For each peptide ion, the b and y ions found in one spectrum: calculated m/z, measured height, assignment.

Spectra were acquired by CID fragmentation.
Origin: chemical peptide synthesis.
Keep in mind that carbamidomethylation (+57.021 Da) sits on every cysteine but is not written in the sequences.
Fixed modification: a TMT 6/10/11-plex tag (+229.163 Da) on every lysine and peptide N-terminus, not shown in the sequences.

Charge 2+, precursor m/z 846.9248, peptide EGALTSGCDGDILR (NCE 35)
288.20	3	y2
359.21	18	b1
401.29	46	y3
416.23	19	b2
487.27	37	b3
496.73	1	y9^2
516.31	3	y4
547.25	1	y10^2
573.34	97	y5
600.36	30	b4
603.79	2	y11^2
639.31	3	y12^2
667.82	3	y13^2
701.40	17	b5
788.44	16	b6
905.41	9	y8
992.45	23	y9
1005.49	6	b8
1093.49	23	y10
1120.51	100	b9
1206.58	21	y11
1277.62	7	y12
1292.56	62	b11
1334.64	18	y13
1405.65	4	b12
1518.73	15	b13

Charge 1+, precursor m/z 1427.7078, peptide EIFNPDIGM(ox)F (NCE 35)
472.30	9	b2
619.37	16	b3
695.31	11	y6
733.41	71	b4
809.35	4	y7
830.46	7	b5
945.49	100	b6
956.42	2	y8
1058.57	83	b7
1069.50	2	y9
1115.59	23	b8
1262.63	59	b9

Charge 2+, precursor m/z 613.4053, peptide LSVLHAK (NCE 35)
343.25	19	b1
349.23	1	y4^2
376.28	41	y1
430.29	26	b2
442.28	5	y6^2
447.31	49	y2
529.35	45	b3
584.37	100	y3
642.44	54	b4
697.46	49	y4
779.50	32	b5
796.52	14	y5
850.53	18	b6
883.56	41	y6

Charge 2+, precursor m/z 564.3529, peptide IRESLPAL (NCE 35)
203.14	2	y2
300.19	22	y3
343.25	4	b1
358.22	10	b4^2
393.23	3	y7^2
413.28	4	y4
414.76	15	b5^2
463.29	45	b6^2
499.36	100	b2
628.40	2	b3
629.35	1	y6
715.43	4	b4
785.45	5	y7
828.51	32	b5
996.60	5	b7

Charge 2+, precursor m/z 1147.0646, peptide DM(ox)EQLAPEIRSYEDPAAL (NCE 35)
345.20	2	b1
621.28	1	b3
749.33	1	b4
862.42	3	b5
904.44	3	b13^2
933.45	7	b6
961.95	100	b14^2
1021.49	2	y9
1046.00	3	b16^2
1081.52	3	b17^2
1134.58	2	y10
1159.55	3	b8
1360.67	8	y12
1431.71	4	y13
1544.80	1	y14
1922.90	1	b14
1948.93	1	y17

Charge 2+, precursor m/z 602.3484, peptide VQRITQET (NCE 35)
249.11	2	y2
329.24	9	b1
363.74	2	b4^2
374.20	2	y6^2
377.17	2	y3
414.27	6	b5^2
438.23	3	y7^2
457.30	8	b2
478.21	15	y4
542.82	100	b7^2
591.30	3	y5
613.40	4	b3
726.48	3	b4
747.40	6	y6
827.53	4	b5
875.46	12	y7
955.59	4	b6
1084.63	2	b7

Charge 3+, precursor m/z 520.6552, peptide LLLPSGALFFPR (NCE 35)
175.12	3	y1
272.17	9	y2
283.66	4	y4^2
340.20	14	y5^2
343.25	4	b1
375.72	13	y6^2
404.23	9	y7^2
419.24	55	y3
447.75	5	y8^2
456.34	9	b2
496.27	20	y9^2
566.31	100	y4
569.42	53	b3
609.36	1	y11^2
679.39	18	y5
750.43	3	y6
753.51	3	b5
810.53	5	b6
881.57	24	b7
994.65	4	b8

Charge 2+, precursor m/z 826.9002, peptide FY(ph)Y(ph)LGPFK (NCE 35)
376.28	79	y1
377.24	33	b1
523.34	11	y2
620.40	100	y3
638.78	3	y7^2
677.42	100	y4
790.50	37	y5
863.30	25	b3
976.38	67	b4
1033.53	81	y6
1130.46	6	b6
1276.56	30	y7
1277.52	53	b7

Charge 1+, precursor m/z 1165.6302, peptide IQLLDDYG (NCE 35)
343.25	3	b1
471.31	17	b2
584.40	18	b3
697.48	17	b4
812.51	52	b5
823.38	1	y7
927.53	100	b6
1090.60	39	b7

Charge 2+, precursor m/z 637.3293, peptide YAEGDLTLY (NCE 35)
295.17	25	y2
593.31	100	b3
681.35	25	y6
878.45	11	b6
979.49	32	b7
1092.58	11	b8

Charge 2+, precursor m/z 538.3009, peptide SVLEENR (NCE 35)
175.12	9	y1
289.16	71	y2
317.20	9	b1
416.27	18	b2
418.20	28	y3
547.25	5	y4
658.40	62	b4
660.33	12	y5
759.40	22	y6
787.44	100	b5
901.48	21	b6

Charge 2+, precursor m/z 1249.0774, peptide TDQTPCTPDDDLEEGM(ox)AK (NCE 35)
376.28	10	y1
446.24	70	b2
447.31	20	y2
574.30	40	b3
651.37	20	y4
675.35	100	b4
780.41	20	y5
932.43	30	b6
1022.54	60	y7
1033.48	60	b7
1137.57	60	y8
1360.59	90	b10
1464.67	50	y11
1475.62	90	b11
1565.72	10	y12
1717.74	20	b13
1822.80	50	y14
1846.79	20	b14

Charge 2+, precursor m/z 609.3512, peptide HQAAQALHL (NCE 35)
269.16	26	y2
319.18	1	b4^2
367.23	3	b1
382.24	5	y3
383.21	20	b5^2
418.73	54	b6^2
453.28	4	y4
475.27	14	b7^2
495.29	4	b2
543.80	100	b8^2
566.32	6	b3
581.34	3	y5
637.36	7	b4
652.38	2	y6
723.41	2	y7
765.42	11	b5
836.46	22	b6
851.47	2	y8
949.54	89	b7